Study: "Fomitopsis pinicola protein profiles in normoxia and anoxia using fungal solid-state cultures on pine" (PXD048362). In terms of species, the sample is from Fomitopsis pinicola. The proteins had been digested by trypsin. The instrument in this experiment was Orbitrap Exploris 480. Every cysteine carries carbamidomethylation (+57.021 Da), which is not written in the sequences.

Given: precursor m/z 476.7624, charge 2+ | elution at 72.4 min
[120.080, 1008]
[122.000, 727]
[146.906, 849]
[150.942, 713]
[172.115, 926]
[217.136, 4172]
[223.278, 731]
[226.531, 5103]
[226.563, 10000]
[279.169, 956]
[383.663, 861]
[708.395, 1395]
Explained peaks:
217.136 → a2
708.395 → y6
120.080 → imm. F
Peptide call: MLFDSLVK
Estimated probability: 60%
Runners-up: none